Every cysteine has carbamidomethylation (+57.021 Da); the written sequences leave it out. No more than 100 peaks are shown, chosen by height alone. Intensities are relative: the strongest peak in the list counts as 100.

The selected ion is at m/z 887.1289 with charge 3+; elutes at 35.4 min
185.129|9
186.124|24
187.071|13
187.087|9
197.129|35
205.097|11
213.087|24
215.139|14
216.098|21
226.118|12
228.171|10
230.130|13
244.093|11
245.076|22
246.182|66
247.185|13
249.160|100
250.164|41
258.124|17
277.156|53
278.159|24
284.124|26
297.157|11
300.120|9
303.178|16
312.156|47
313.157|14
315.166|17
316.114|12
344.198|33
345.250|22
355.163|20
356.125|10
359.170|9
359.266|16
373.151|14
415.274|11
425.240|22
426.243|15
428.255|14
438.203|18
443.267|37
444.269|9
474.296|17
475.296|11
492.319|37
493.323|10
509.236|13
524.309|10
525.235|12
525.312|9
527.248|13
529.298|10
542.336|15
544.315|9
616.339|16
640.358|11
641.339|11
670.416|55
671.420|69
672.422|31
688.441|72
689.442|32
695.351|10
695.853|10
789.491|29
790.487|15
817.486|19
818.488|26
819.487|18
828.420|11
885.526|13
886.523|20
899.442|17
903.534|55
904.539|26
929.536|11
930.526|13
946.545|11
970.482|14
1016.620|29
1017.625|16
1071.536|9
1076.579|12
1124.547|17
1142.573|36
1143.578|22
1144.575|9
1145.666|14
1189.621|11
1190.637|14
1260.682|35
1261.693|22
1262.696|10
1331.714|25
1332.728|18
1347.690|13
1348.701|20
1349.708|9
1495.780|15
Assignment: GKEITSPDAATAWADELNTPVFVVK (high, 99%)
Mods: none
Formula: C120H187N29O39
Calculated mass: 2658.3541 Da
Share of listed intensity explained: 60%
Bonds covered: 20 of 24
Source protein: Succinate--CoA ligase [ADP-forming] subunit beta (sucC, A0A0K2G945)
Residues: 22-46
Species: Nitrospira moscoviensis
Measured neutral mass: 2658.365 Da
Order not fixed by the main ion series: G1-K2, P7-D8, P20-V21, V24-K25
Peak annotations:
ion	m/z
b2	186.124
internal-DA	187.071
internal-PV	197.129
internal-PD	213.087
internal-IT	215.139
internal-NT	216.098
y2-H2O	228.171
internal-AW-CO	230.130
internal-DE	245.076
y2	246.182
y2 isotope	247.185
internal-AW	258.124
internal-PDA	284.124
b3-H2O	297.157
internal-SPD	300.120
b3	315.166
internal-ADE	316.114
internal-PVF	344.198
y3	345.250
internal-PDAA	355.163
internal-TAW	359.170
internal-WAD	373.151
b4	428.255
y8-H2O 2+	443.267
y4	492.319
y4 isotope	493.323
internal-PDAATA	527.248
b5	529.298
internal-PVFVV	542.336
b6	616.339
y6-NH3	671.420
y6-NH3 isotope	672.422
y6	688.441
y6 isotope	689.442
y7	789.491
y7 isotope	790.487
b8	828.420
y8-H2O	885.526
b9	899.442
y8	903.534
y8 isotope	904.539
b10	970.482
y9	1016.620
y9 isotope	1017.625
b11	1071.536
b12-H2O	1124.547
b12	1142.573
b12 isotope	1143.578
b12 2nd isotope	1144.575
y10	1145.666
y11	1260.682
y11 isotope	1261.693
y11 2nd isotope	1262.696
y12	1331.714
y12 isotope	1332.728

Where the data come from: Sample from Nitrospira moscoviensis. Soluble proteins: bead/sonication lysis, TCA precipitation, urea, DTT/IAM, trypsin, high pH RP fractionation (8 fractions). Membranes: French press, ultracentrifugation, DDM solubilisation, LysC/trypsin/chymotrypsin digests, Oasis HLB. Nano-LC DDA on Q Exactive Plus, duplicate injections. The sample: strain: M-1; genome: NZ_CP011801.1; material: cells; medium: NOB mineral salts medium with nitrite; setting: membrane bioreactor, steady state; extract: membrane protein fraction (DDM solubilised). The digest was prepared with trypsin.